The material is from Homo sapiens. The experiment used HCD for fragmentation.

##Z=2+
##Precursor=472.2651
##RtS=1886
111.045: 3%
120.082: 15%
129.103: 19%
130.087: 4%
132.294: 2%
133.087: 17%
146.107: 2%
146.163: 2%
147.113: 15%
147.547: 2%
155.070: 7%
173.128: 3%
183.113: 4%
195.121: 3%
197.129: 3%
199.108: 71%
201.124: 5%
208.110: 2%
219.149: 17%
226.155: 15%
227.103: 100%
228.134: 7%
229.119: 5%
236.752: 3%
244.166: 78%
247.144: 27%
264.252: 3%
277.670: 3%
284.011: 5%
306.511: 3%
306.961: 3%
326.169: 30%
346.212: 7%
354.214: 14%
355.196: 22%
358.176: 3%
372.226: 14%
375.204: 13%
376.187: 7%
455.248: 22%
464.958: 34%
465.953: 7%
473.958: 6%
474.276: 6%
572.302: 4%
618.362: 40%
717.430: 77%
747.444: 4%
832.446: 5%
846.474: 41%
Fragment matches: 227.103 [b2], 244.166 [y2], 717.430 [y6], 199.108 [a2], 846.474 [y7], 618.362 [y5], 326.169 [b3], 247.144 [VF internal], 355.196 [y3-NH3], 129.103 [y1-H2O], 219.149 [VF-CO internal], 120.082 [Imm-F], 147.113 [y1], 226.155 [y2-H2O], 372.226 [y3], 354.214 [y3-H2O], 375.204 [FVQ internal], 376.187 [EVF internal], 228.134 [VQ internal], 346.212 [VFV internal], 474.276 [VFVQ internal], 229.119 [EV internal], 201.124 [EV-CO internal], 130.087 [y1-NH3], 358.176 [EVF-H2O internal]
Best candidate: PEVFVQPK - very high
Formula: C45H70N10O12 | Share of listed intensity explained: 81% | Bond coverage: 6 of 7 | Protein match: mRNA-decapping enzyme 1A (DCP1A, Q9NPI6) | Protein's organism: Homo sapiens | Order taken from the database: F4-V5